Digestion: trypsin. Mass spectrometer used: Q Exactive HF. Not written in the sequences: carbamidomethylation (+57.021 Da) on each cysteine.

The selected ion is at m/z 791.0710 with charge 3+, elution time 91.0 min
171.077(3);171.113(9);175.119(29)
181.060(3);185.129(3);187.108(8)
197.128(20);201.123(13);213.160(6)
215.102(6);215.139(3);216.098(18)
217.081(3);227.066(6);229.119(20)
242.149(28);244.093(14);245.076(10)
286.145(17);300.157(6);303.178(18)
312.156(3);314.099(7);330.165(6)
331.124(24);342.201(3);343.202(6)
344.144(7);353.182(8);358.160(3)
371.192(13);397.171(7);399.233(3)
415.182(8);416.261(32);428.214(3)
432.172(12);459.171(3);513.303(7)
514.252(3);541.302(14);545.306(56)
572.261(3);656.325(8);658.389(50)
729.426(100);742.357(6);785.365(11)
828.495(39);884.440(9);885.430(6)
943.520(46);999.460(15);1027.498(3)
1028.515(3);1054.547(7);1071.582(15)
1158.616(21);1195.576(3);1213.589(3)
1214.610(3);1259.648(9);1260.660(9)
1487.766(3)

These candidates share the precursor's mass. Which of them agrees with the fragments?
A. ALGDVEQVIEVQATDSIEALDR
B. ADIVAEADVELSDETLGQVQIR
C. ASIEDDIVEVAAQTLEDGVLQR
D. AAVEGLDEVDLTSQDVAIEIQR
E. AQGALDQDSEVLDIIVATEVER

Answer: D
Matching the b and y ions to the spectrum gives 4 for A, 8 for B, 5 for C, 21 for D and 1 for E.

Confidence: secure, 99%
Fragment annotation: 729.426 -> y(6), 545.306 -> y(4), 658.389 -> y(5), 943.520 -> y(8), 828.495 -> y(7), 416.261 -> y(3), 175.119 -> y(1), 242.149 -> b(3), 331.124 -> internal SQD, 1158.616 -> y(10), 197.128 -> internal LT-18, 229.119 -> internal VE, 216.098 -> internal SQ, 303.178 -> y(2), 999.460 -> b(10), 1071.582 -> y(9), 244.093 -> internal QD, 541.302 -> b(6), 371.192 -> b(4), 201.123 -> internal VE-28, 432.172 -> internal TSQD, 785.365 -> b(8), 245.076 -> internal DE, 1260.660 -> y(11) iso1, 884.440 -> b(9), 171.113 -> internal AV, 1259.648 -> y(11), 187.108 -> internal VD-28, 415.182 -> internal EGLD, 656.325 -> b(7), 353.182 -> b(4)-18, 1054.547 -> y(9)-17, 344.144 -> internal DEV, 513.303 -> a(6), 330.165 -> internal DLT, 227.066 -> internal DE-18, 215.102 -> internal VD, 300.157 -> internal AVE, 459.171 -> internal DEVD, 215.139 -> internal LT, 185.129 -> internal AI, 428.214 -> b(5), 1213.589 -> b(12), 399.233 -> y(3)-17, 1195.576 -> b(12)-18, 1487.766 -> y(13), 217.081 -> internal DE-28, 312.156 -> internal DLT-18, 358.160 -> internal LDE